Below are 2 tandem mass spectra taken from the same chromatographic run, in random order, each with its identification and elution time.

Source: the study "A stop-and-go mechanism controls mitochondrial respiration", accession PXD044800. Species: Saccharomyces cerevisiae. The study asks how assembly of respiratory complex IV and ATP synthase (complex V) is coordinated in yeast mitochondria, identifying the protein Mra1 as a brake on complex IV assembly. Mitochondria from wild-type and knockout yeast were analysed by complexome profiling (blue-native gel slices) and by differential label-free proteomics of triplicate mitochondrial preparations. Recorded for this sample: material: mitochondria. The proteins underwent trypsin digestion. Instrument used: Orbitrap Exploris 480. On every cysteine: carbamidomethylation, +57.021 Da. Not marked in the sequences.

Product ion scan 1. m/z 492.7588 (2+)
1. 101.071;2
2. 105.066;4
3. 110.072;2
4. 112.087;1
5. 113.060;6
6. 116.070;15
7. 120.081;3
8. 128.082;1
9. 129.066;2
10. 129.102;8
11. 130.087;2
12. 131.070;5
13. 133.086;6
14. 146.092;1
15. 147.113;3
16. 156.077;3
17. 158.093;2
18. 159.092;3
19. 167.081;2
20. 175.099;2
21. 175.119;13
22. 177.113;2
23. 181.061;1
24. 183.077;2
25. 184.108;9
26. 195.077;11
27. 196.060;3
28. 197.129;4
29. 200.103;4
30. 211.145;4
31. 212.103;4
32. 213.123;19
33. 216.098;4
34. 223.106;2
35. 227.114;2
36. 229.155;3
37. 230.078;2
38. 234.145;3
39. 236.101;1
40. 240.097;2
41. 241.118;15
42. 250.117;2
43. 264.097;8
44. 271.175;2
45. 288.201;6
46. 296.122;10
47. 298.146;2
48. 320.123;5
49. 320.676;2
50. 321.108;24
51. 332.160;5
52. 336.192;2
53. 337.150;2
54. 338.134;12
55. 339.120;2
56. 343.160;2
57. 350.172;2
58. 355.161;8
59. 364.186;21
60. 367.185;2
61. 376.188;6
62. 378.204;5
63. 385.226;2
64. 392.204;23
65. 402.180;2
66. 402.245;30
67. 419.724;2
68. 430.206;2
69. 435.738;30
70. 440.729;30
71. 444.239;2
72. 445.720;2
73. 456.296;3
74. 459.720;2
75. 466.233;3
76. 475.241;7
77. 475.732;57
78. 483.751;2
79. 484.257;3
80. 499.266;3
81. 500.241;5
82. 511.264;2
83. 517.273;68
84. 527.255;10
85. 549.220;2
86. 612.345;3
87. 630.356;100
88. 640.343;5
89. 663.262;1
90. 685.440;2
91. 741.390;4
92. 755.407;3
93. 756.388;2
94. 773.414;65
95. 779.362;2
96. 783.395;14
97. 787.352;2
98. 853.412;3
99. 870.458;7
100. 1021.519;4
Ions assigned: y1 = 175.119 | y2 = 288.201 | y3 = 402.245 | y4 = 517.273 | y5 = 630.356 | y6 = 773.414 | y7 = 870.458 | y7++ = 435.738 | b2 = 212.103 | b3 = 355.161 | y1-NH3 = 158.093 | y2-NH3 = 271.175 | y4-H2O = 499.266 | y4-NH3 = 500.241 | y5-H2O = 612.345 | y6-H2O = 755.407 | y6-NH3 = 756.388 | y6-H2O++ = 378.204 | b2-NH3 = 195.077 | b3-H2O = 337.150 | b3-NH3 = 338.134 | a2 = 184.108 | p-H2O++ = 483.751 | internal PE[+14.0157]-CO = 213.123 | internal PE[+14.0157]-H2O = 223.106 | internal DN = 230.078 | internal PE[+14.0157] = 241.118 | internal IDN = 343.160 | imm R-NH3 = 112.087
Proposed sequence: NPE[+14.0157]IDNLR (confidence 90%)
Retention time: 67.8 min

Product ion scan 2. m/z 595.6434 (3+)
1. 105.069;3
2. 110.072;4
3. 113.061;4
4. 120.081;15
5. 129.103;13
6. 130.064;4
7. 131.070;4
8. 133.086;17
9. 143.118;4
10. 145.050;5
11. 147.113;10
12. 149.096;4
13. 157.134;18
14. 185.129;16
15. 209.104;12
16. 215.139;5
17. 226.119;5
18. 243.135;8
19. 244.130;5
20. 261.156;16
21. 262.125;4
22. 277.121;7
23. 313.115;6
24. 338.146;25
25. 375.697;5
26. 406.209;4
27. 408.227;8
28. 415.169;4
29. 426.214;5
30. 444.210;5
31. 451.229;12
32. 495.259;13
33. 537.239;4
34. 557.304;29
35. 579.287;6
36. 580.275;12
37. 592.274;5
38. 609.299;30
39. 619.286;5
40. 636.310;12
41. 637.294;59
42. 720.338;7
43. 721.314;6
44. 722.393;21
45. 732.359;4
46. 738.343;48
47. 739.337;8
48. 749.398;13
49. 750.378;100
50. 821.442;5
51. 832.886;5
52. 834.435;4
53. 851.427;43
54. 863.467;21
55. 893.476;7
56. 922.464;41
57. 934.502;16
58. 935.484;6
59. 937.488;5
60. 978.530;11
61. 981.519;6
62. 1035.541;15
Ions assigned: y1 = 147.113 | y2 = 261.156 | y3 = 408.227 | y4 = 495.259 | y5 = 609.299 | y6 = 738.343 | y7 = 851.427 | y7++ = 426.214 | y8 = 922.464 | y9 = 1035.541 | b2 = 209.104 | b3 = 338.146 | b4 = 451.229 | b4++ = 226.119 | b5 = 580.275 | b6 = 637.294 | b7 = 750.378 | b7++ = 375.697 | b8 = 863.467 | b9 = 934.502 | y1-H2O = 129.103 | y2-NH3 = 244.130 | y5-NH3 = 592.274 | y6-H2O = 720.338 | y6-NH3 = 721.314 | b6-H2O = 619.286 | b7-H2O = 732.359 | internal IA-CO = 157.134 | internal IA = 185.129 | internal EI-CO = 215.139 | internal EI = 243.135 | internal LENS = 444.210 | imm H = 110.072 | imm F = 120.081
Proposed sequence: AHEIQ[+0.9840]GIIALENSFNK (confidence 98%)
Retention time: 122.7 min